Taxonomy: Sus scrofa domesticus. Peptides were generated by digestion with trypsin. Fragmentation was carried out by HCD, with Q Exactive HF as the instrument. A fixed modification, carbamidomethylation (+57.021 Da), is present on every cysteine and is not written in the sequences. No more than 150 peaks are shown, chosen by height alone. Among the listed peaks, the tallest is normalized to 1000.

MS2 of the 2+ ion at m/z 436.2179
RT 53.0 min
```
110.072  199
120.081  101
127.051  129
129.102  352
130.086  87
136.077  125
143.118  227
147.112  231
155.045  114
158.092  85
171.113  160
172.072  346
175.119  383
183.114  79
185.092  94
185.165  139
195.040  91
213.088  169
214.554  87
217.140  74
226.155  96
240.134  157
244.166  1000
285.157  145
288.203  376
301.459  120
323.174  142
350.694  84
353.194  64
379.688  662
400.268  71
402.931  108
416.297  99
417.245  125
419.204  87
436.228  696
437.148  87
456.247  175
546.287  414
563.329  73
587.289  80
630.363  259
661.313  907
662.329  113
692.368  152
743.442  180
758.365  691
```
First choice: GNLMPDPK, probability 90%
Elemental formula: C37H62N10O12S | Calculated monoisotopic mass: 870.4269 Da | Matched intensity: 26% | Bonds covered: 5 of 7
Annotation:
m/z 244.17: y2
m/z 129.10: y1-H2O
m/z 172.07: b2
m/z 147.11: y1
m/z 456.25: y4
m/z 285.16: b3
m/z 155.05: b2-NH3
m/z 226.16: y2-H2O
m/z 130.09: y1-NH3
m/z 350.69: y6++
m/z 587.29: y5